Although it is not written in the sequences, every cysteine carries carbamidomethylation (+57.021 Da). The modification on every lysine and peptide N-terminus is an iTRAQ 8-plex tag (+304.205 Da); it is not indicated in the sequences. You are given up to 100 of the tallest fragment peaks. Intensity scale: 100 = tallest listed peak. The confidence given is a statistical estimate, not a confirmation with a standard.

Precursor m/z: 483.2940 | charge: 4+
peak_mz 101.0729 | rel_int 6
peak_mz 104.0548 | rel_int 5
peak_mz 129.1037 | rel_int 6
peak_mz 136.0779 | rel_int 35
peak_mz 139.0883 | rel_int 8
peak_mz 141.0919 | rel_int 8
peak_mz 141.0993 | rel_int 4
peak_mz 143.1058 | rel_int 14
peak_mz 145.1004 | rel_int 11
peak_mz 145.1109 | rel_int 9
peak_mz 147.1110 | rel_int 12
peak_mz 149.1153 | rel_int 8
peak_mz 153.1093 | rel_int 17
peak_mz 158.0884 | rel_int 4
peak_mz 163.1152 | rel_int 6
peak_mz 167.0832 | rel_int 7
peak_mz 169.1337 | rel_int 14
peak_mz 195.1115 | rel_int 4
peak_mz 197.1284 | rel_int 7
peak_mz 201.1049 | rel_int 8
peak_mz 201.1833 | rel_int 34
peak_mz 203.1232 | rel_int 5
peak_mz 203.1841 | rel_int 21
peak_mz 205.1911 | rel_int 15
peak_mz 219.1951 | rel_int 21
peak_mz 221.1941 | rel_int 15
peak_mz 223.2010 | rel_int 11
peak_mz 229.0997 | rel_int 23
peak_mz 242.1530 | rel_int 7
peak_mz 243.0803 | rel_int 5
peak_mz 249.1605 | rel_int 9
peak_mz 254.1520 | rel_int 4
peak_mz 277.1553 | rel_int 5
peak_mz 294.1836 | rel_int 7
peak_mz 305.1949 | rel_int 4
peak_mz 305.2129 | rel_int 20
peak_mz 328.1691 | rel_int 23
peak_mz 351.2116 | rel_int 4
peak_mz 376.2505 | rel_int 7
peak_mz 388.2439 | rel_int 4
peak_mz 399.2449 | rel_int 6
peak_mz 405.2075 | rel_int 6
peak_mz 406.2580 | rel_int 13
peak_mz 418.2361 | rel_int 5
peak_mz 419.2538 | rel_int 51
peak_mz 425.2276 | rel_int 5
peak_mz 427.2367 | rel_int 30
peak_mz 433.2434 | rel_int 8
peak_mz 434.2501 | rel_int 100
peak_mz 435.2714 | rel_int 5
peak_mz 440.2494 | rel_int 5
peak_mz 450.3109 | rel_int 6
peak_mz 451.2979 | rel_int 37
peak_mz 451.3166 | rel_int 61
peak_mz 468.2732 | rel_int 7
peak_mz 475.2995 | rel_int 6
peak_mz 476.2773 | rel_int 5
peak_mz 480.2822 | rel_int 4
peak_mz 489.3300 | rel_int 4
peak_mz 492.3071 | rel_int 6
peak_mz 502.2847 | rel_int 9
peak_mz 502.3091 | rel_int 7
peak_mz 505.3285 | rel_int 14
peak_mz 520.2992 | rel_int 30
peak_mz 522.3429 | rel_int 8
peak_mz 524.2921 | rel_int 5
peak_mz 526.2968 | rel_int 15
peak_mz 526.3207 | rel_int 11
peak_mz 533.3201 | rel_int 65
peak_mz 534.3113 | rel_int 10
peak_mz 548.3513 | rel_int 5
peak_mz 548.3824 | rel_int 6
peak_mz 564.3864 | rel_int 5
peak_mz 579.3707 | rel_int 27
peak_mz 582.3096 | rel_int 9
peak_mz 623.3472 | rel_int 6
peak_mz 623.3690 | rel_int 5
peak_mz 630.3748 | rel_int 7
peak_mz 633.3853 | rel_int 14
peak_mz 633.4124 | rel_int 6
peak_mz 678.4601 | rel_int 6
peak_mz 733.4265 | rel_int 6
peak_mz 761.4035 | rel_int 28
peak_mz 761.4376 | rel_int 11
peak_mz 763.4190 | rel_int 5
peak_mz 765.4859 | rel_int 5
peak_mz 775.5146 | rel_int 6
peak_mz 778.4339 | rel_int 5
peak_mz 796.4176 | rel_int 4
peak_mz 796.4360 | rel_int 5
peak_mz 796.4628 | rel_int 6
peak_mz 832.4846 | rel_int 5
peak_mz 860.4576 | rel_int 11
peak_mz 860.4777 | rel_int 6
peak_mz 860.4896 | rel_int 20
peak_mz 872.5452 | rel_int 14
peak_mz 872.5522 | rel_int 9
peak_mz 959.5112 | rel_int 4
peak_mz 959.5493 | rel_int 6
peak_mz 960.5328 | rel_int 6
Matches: {"EVPMVVVPPVGAK": 0.99}
Modified residues: only the fixed ones | Formula: C75[13C]14H152N20[15N]2O22S | Theoretical neutral mass: 1929.1583 Da | Matched intensity: 35% | Cleavages seen: 9 of 12 | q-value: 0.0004 | Organism: Felis catus | Measured neutral mass: 1929.147 Da | Residues the ladder does not order: P8-V10, G11-A12
Fragment matches: 104.05 Imm-M, 305.21 cleaved tag, 328.17 VPM internal, 406.26 a1, 427.24 VPMV internal, 434.25 b1, 451.32 y1, 505.33 a2, 533.32 b2, 579.37 y3, 630.37 b3, 761.40 b4, 832.48 a5, 860.49 b5, 872.55 y6, 959.55 b6

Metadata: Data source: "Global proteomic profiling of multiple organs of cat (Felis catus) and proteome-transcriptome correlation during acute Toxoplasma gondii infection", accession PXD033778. Sample from Felis catus. Conditions of this sample: time: 7 days post-infection. Digested with trypsin. Data acquired on TripleTOF 5600.